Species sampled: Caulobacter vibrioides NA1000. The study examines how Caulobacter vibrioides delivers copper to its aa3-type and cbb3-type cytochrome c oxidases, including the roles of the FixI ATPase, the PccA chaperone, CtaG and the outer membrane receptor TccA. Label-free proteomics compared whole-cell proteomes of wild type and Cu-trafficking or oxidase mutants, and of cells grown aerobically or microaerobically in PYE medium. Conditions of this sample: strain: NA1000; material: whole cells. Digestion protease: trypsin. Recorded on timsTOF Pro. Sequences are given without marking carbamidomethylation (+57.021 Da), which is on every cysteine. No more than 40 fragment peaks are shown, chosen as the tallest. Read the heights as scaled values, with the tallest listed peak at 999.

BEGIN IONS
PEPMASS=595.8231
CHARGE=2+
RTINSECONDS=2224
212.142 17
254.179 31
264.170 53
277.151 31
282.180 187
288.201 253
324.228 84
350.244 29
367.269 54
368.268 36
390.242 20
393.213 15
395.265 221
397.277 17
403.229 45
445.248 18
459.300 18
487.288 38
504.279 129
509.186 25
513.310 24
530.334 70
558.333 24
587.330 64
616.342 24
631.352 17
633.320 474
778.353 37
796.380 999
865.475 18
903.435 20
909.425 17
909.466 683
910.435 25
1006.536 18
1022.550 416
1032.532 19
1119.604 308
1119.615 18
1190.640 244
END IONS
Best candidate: APLLYETDLR
P(correct): 99%
Chemical formula: C54H87N13O17; Precursor mass error: -2.2 ppm; Taxon: Caulobacter vibrioides; Neutral mass: 1189.632 Da; Termini: one end was not made by the enzyme
Fragment matches: y2 +LR at 288.20, y3 +D at 403.23, y4 +T at 504.28, y5 +E at 633.32, y6 +Y at 796.38, y7 +L at 909.47, y8 +L at 1022.55, y9 +P at 1119.60, b3 +APL at 282.18, b4 +L at 395.27, b5 +Y at 558.33, b8 +ETD at 903.44, b3-H2O at 264.17, a4 at 367.27, a5 at 530.33, parent at 1190.64, internal-PLL at 324.23, internal-PLLY at 487.29, internal-YETD at 509.19